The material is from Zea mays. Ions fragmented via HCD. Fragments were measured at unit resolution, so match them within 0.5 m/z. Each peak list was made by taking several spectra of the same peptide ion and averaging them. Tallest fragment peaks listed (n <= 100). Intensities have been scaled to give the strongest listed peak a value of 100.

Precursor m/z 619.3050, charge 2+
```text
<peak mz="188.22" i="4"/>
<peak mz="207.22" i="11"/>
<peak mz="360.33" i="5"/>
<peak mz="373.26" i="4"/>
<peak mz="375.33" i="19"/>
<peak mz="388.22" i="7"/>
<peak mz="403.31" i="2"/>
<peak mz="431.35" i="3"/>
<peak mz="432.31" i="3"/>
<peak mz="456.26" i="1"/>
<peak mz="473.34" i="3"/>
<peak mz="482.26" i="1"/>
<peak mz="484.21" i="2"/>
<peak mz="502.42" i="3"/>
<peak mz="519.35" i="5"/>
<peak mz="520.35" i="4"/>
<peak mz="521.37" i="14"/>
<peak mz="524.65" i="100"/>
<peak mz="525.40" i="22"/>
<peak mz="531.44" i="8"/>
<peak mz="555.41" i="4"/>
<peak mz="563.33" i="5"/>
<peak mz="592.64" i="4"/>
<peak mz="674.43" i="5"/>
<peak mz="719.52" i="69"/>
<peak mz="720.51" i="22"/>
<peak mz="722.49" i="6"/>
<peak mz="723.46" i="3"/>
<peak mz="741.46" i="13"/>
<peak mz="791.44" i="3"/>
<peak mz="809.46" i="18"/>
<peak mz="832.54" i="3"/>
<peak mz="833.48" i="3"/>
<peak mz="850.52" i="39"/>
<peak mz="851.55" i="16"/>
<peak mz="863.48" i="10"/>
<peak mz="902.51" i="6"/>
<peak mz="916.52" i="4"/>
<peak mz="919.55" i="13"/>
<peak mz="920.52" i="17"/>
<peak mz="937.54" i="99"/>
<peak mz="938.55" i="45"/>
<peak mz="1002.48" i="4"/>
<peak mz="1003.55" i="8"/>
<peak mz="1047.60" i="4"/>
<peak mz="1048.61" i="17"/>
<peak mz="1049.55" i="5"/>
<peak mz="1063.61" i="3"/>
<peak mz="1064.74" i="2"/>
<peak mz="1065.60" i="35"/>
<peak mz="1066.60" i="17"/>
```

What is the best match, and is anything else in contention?
TAQSMTSRPMK (prob. 0.99)

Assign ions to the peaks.
375.33,y(3)
388.22,b(4)
502.42,b(5)-NH3
519.35,b(5)
531.44,y(4)
719.52,y(6)
720.51,y(6) 13C
832.54,y(7)-H2O
850.52,y(7)
851.55,y(7) 13C
863.48,b(8)
919.55,y(8)-H2O
920.52,y(8)-NH3
937.54,y(8)
938.55,y(8) 13C
1047.60,y(9)-H2O
1048.61,y(9)-NH3
1049.55,y(9)-NH3 13C
1063.61,a(10)
1065.60,y(9)
1066.60,y(9) 13C

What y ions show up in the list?
y3, y4, y6, y7, y8 and y9.